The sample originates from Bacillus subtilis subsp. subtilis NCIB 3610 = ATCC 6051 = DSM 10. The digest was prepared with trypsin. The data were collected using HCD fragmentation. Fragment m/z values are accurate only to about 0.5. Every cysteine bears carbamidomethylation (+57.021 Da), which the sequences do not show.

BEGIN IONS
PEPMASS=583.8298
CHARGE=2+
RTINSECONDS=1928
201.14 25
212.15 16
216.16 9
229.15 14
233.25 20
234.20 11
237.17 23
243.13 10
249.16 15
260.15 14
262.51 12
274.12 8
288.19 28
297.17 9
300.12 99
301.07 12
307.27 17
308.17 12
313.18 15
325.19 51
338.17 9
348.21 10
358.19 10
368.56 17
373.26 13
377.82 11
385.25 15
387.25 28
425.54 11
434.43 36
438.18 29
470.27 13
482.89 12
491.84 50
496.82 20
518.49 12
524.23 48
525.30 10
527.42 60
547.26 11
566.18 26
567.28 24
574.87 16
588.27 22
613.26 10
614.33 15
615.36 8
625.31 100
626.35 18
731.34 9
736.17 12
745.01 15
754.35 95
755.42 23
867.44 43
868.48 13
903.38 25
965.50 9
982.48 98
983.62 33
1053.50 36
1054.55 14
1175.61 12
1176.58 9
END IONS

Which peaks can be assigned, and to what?
288.19 y2, 387.25 y3, 524.23 y4, 625.31 y5, 313.18 y5²⁺, 754.35 y6, 377.82 y6²⁺, 867.44 y7, 434.43 y7²⁺, 982.48 y8, 491.84 y8²⁺, 1053.50 y9, 527.42 y9²⁺, 300.12 b3, 385.25 a4, 574.87 p-H2O²⁺, 525.30 y4 isotope, 626.35 y5 isotope, 755.42 y6 isotope, 868.48 y7 isotope, 983.62 y8 isotope, 1054.55 y9 isotope

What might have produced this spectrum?
LADLETHVLR (0.99)

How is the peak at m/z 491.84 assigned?
Ion y8²⁺ is the peak at m/z 491.84: the last 8 residues (DLETHVLR), charge 2+.

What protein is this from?
Endonuclease V (nfi, P96724), residues 221 to 230.

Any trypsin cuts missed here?
Missed sites: 0.